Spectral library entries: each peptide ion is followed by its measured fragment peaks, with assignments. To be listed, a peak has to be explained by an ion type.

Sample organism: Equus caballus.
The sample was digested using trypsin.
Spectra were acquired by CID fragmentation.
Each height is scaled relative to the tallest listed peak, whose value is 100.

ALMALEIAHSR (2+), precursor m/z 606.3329
86.097	62	Imm-L/I
104.052	30	Imm-M
157.133	57	a2
175.117	39	y1
185.132	100	b2
262.150	32	y2
316.170	23	b3
399.208	24	y3
583.332	33	y5
712.379	33	y6
742.420	26	b7
896.497	28	y8
Est. probability: 99%

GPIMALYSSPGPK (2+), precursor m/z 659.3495
70.065	37	Imm-P
86.096	72	Imm-L/I
127.086	48	a2
129.102	34	y1-H2O
147.114	47	y1
155.082	73	b2
240.170	49	a3
268.166	79	b3
371.207	34	a4
398.238	65	y4
399.203	28	b4
470.241	100	b5
485.270	56	y5
572.301	59	y6
583.325	53	b6
735.367	85	y7
848.453	51	y8
919.484	43	y9
1050.522	85	y10
Est. probability: 99%